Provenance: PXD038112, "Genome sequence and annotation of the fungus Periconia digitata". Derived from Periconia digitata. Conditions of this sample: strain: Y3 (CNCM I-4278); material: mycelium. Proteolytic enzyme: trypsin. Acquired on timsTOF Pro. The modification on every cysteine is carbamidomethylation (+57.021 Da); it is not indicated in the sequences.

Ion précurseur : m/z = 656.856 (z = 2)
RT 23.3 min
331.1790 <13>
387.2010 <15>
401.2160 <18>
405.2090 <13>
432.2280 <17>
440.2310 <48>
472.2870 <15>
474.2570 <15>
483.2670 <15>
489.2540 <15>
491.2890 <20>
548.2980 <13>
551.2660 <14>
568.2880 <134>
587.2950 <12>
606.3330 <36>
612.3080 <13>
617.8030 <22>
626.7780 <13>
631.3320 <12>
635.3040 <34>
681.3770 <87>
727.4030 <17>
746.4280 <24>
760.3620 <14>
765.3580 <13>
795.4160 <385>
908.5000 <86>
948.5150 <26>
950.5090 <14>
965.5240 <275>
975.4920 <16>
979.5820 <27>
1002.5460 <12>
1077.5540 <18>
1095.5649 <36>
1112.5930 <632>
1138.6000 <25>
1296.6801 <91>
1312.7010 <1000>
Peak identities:
387.2010 b4-H2O
405.2090 b4
440.2310 y3
483.2670 y8^2
551.2660 y4-NH3
568.2880 y4
606.3330 y10^2
681.3770 y5
727.4030 b7-H2O
795.4160 y6
908.5000 y7
965.5240 y8
1095.5649 y9-NH3
1112.5930 y9
1138.6000 b10
1312.7010 prec
Candidate: TVFGINLQQHR
ID confidence: 0.99
Modified residues: none; Matched intensity: 85%; Cleavages seen: 9 of 10; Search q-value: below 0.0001; From protein: MGS-like domain-containing protein (PDIGIT_LOCUS3977, A0A9W4U7X1); Residues: 380-390; Protein's organism: Periconia digitata; Stretches of unproven order: Q9-H10